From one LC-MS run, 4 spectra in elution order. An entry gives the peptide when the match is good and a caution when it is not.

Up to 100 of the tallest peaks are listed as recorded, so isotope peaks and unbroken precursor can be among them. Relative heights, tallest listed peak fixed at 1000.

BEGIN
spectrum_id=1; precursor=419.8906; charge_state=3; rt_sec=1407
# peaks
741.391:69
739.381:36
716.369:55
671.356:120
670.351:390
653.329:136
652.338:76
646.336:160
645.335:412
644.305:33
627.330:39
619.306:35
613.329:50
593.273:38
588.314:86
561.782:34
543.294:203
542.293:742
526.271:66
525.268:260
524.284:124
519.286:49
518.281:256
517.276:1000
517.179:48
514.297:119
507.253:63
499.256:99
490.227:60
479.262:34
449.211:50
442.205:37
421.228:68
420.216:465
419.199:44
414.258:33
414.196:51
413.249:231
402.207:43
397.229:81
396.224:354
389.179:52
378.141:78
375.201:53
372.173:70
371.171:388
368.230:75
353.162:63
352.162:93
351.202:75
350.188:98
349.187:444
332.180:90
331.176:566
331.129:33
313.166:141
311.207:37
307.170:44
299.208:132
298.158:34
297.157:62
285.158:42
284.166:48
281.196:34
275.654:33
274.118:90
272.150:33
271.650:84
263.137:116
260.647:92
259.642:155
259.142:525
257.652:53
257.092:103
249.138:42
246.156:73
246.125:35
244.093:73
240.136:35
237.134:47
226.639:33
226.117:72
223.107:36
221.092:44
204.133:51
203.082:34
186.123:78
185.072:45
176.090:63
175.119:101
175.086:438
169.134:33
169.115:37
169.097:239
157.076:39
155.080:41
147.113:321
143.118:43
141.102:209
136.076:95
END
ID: KGLNEAGAPAW(+15.99)K (favoured, 75%)
Assignments: 517.276 [y4], 542.293 [b5], 331.176 [y2-H2O], 259.142 [y4++], 349.187 [y2], 645.335 [y6], 670.351 [b7], 371.171 [int(PAW(+15.99))], 396.224 [b4-NH3], 147.113 [y1], 525.268 [b5-NH3], 518.281 [y4 isotope], 169.097 [b2-NH3], 413.249 [b4], 141.102 [b3-H2O++], 543.294 [b5 isotope], 646.336 [y6 isotope], 259.642 [y4++ isotope], 653.329 [b7-NH3], 299.208 [b3], 524.284 [b5-H2O], 671.356 [b7 isotope], 514.297 [a5], 263.137 [b5-NH3++], 350.188 [y2 isotope], 332.180 [y2-H2O isotope], 274.118 [int(AW(+15.99))], 588.314 [y5], 271.650 [b5++], 397.229 [b4-NH3 isotope], 186.123 [b2], 652.338 [b7-H2O], 244.093 [int(NE)], 226.117 [int(GAP)], 372.173 [int(PAW(+15.99)) isotope], 741.391 [b8], 526.271 [b5-NH3 isotope], 297.157 [int(AGAP)], 716.369 [y7], 414.196 [int(GLNE)], 613.329 [b6], 519.286 [y4 2nd isotope], 307.170 [b6++], 442.205 [int(APAW(+15.99))], 246.125 [int(AW(+15.99)-CO)], 240.136 [int(APA)], 281.196 [b3-H2O], 272.150 [b5++ isotope]

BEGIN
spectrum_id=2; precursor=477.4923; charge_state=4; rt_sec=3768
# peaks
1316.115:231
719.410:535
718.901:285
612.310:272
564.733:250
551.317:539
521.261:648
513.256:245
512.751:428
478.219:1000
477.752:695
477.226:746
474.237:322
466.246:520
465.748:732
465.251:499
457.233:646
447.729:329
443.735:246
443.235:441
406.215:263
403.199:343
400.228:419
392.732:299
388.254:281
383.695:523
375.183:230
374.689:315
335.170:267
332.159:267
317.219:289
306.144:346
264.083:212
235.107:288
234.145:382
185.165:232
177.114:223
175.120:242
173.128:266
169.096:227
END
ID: KRDPN(+0.98)GPFQM(+15.99)PAYAAVK (probable, 95%)
Assignments: 521.261 [b9++], 457.233 [b8++], 551.317 [y5], 719.410 [y7], 383.695 [b7++], 512.751 [b9-NH3++], 400.228 [b3], 306.144 [int(AYA)], 403.199 [int(PAYA)], 474.237 [int(PAYAA)], 374.689 [b7-H2O++], 317.219 [y3], 235.107 [int(AY)], 388.254 [y4], 612.310 [b5], 335.170 [b6++], 332.159 [int(PAY)], 513.256 [b9-NH3++ isotope], 375.183 [b7-NH3++], 169.096 [int(PA)]

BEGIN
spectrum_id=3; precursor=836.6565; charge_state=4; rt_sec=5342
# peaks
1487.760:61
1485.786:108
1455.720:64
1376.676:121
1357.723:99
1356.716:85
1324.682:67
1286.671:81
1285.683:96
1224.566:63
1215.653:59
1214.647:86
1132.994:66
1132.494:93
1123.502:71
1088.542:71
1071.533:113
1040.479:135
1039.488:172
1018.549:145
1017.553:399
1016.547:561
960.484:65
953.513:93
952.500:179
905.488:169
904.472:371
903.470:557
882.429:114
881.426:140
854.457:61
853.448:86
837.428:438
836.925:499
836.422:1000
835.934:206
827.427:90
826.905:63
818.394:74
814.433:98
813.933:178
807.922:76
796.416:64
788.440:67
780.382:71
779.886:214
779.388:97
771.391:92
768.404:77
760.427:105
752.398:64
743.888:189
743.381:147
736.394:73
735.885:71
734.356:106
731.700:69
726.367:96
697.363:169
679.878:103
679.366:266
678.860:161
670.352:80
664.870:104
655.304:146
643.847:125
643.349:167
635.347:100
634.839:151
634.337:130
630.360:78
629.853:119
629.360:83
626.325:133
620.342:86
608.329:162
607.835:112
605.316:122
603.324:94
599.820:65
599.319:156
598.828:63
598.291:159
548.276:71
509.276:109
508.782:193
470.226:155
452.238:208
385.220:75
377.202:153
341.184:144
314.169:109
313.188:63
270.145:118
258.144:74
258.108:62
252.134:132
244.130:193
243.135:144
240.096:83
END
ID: LEAFHVVGVKPGFNNHEENGQSAFEDITEK isolated at M+1 (favoured, 80%); LEAFHVVGVKPGFNNHEEN(+0.98)GQSAFEDITEK (outside chance, 5%)
Assignments for the leading candidate: 679.366 [b6-H2O], 1039.488 [y9], 697.363 [b6], 598.291 [b5], 377.202 [y3], 243.135 [b2], 881.426 [y7], 605.316 [y5], 882.429 [y7 isotope], 314.169 [b3], 734.356 [y6], 853.448 [b8], 258.144 [y2-H2O], 1088.542 [b20++], 1123.502 [y20-NH3++], 796.416 [b15-H2O++], 1224.566 [y11], 854.457 [b8 isotope]

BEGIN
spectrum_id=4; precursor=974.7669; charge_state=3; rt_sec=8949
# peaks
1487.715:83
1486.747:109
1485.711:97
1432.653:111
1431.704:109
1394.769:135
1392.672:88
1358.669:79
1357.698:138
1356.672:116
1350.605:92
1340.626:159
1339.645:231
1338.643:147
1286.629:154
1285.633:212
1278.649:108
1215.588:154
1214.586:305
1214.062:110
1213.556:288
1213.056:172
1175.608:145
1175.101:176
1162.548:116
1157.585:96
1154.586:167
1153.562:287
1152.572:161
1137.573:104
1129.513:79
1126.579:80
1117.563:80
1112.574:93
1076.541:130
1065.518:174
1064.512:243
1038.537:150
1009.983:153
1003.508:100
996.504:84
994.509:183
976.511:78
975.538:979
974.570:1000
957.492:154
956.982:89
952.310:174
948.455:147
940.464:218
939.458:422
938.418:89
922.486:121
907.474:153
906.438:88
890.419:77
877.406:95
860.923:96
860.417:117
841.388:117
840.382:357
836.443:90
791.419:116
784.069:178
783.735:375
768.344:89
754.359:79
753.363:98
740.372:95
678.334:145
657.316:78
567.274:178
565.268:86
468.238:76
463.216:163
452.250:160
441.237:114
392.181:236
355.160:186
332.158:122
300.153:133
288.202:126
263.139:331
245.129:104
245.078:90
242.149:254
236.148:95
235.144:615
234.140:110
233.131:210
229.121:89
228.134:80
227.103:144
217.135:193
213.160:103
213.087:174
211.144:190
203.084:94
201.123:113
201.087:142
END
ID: EM(+15.99)GGSGN(+0.98)GMNPEQLFAAGYSAC(+57.02)FLGAIR (favoured, 70%); EM(+15.99)GGSGNGMN(+0.98)PEQLFAAGYSAC(+57.02)FLGAIR (outside chance, 15%)
Assignments for the leading candidate: 1214.586 [y11], 1339.645 [y13-NH3], 1285.633 [y12], 994.509 [y9], 952.310 [b10], 213.087 [b2-CH4SO], 1215.588 [y11 isotope], 1286.629 [y12 isotope], 907.474 [y8], 1338.643 [y13-H2O], 288.202 [y2], 1356.672 [y13], 1485.711 [y14-H2O], 1157.585 [y10], 836.443 [y7], 976.511 [y9-H2O]

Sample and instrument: Derived from Cupriavidus metallidurans CH34. Sample details: medium: Tris-buffered mineral salt medium with sodium gluconate. The protease used was trypsin. MS instrument: Orbitrap Exploris 480 | fragmentation: HCD.